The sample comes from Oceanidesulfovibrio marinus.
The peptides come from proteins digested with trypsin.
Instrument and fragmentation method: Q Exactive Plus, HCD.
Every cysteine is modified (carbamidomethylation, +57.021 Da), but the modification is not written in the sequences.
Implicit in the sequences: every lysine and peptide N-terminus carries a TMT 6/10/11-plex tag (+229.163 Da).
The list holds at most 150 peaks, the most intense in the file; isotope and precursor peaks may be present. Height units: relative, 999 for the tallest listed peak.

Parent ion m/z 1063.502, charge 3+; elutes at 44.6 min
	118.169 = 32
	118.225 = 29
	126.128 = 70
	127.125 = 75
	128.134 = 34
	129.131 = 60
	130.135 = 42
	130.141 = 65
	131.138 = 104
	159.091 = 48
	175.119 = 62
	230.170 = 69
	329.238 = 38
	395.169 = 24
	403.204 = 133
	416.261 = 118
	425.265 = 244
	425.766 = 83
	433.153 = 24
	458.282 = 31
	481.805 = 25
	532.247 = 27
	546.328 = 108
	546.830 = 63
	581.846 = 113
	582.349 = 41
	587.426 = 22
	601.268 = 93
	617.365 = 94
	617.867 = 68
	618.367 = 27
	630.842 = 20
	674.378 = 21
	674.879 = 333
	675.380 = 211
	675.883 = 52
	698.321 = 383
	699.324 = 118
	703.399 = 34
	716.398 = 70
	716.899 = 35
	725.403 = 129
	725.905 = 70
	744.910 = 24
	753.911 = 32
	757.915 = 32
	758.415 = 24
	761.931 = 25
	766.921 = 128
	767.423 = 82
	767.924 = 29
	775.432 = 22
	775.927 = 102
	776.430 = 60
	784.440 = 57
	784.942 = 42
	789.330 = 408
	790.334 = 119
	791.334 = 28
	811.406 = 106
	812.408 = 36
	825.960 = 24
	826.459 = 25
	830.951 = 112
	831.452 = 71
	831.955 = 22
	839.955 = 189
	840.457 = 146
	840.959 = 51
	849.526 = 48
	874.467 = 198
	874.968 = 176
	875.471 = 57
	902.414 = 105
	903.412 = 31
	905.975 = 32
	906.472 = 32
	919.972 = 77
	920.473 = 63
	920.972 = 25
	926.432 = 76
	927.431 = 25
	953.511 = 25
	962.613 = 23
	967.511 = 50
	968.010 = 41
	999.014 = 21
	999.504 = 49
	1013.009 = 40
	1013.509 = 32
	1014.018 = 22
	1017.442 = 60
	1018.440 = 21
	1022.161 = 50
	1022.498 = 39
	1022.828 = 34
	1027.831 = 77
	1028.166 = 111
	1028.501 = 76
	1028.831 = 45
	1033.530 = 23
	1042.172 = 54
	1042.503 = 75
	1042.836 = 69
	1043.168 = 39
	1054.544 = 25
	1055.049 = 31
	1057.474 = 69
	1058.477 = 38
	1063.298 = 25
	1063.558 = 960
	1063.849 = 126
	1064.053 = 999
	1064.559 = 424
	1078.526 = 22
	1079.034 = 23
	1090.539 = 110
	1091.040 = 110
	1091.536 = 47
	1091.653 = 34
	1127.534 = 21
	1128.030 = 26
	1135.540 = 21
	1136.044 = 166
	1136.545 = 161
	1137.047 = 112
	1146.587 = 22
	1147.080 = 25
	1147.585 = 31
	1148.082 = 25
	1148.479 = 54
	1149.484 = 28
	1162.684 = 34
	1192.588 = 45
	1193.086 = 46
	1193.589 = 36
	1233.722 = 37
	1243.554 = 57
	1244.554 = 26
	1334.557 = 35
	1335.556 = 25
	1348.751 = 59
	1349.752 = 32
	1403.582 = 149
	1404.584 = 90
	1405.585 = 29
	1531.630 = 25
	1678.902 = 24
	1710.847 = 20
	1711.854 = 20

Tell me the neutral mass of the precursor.
Applying (m/z − 1.00728) × 3 yields 3187.484 Da.

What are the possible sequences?
- KFDIEAADTTQCWM[Oxidation]DIPCEGGNR (prob. 99%)

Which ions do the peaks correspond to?
175.12 (y1 +R); 403.20 (y4 +GGN); 532.25 (y5 +E); 789.33 (y7 +PC); 395.17 (y7++); 902.41 (y8 +I); 1017.44 (y9 +D); 587.43 (b1 +K); 849.53 (b3 +FD); 425.27 (b3++); 962.61 (b4 +I); 481.81 (b4++); 1091.65 (b5 +E); 546.33 (b5++); 1162.68 (b6 +A); 581.85 (b6++); 1233.72 (b7 +A); 617.37 (b7++); 1348.75 (b8 +D); 674.88 (b8++); 725.40 (b9++ +T); 775.93 (b10++ +T); 1678.90 (b11 +Q); 839.96 (b11++); 919.97 (b12++ +C); 1013.01 (b13++ +W); 416.26 (b3-H2O++); 716.40 (b9-H2O++); 766.92 (b10-H2O++); 830.95 (b11-H2O++); 1042.17 (precursor-CH4SO+++); 159.09 (imm W); 230.17 (tag ion); 126.13 (reporter); 127.13 (reporter); 128.13 (reporter); 129.13 (reporter); 130.14 (reporter); 130.14 (reporter); 131.14 (reporter); 425.77 (b3++ 13C); 546.83 (b5++ 13C); 582.35 (b6++ 13C); 617.87 (b7++ 13C); 618.37 (b7++ 13C2); 675.38 (b8++ 13C); 675.88 (b8++ 13C2); 716.90 (b9-H2O++ 13C); 725.91 (b9++ 13C); 767.42 (b10-H2O++ 13C); 767.92 (b10-H2O++ 13C2); 776.43 (b10++ 13C); 790.33 (y7 13C); 791.33 (y7 13C2); 831.45 (b11-H2O++ 13C); 831.96 (b11-H2O++ 13C2); 840.46 (b11++ 13C); 840.96 (b11++ 13C2); 903.41 (y8 13C); 920.47 (b12++ 13C); 920.97 (b12++ 13C2); 1013.51 (b13++ 13C); 1014.02 (b13++ 13C2); 1018.44 (y9 13C); 1042.50 (precursor-CH4SO+++ 13C); 1042.84 (precursor-CH4SO+++ 13C2); 1043.17 (precursor-CH4SO+++ 13C3); 1349.75 (b8 13C)

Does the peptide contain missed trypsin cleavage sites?
1; cleavage was missed after K1.

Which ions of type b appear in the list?
b1, b3, b4, b5, b6, b7, b8, b9, b10, b11, b12 and b13.